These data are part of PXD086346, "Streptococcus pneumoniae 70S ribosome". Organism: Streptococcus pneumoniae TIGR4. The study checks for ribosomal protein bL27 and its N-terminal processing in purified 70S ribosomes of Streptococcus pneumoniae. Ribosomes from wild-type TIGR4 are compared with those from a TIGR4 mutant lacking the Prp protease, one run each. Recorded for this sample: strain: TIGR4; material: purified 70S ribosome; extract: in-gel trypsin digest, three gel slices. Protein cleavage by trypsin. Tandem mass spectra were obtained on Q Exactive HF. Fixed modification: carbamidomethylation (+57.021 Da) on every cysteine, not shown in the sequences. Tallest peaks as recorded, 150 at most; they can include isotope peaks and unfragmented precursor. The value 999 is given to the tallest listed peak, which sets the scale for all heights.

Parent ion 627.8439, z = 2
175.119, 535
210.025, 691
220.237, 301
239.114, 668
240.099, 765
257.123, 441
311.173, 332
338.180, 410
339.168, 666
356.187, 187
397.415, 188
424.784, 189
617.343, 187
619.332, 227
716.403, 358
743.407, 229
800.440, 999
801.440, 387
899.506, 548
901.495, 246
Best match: QQVVGDAPTLAR
Assignment confidence: fairly high
Theoretical neutral mass: 1253.6728 Da
Matched intensity: 71%
Bonds covered: 5 of 11
Neutral mass: 1253.673 Da
Stretches of unproven order: D6-A11
Ions assigned:
- y1, 175.119
- y7, 743.407
- y8, 800.440
- y9, 899.506
- b2, 257.123
- b3, 356.187
- b2-H2O, 239.114
- b2-NH3, 240.099
- b3-H2O, 338.180
- b3-NH3, 339.168
- precursor-NH3²⁺, 619.332
- y8+i, 801.440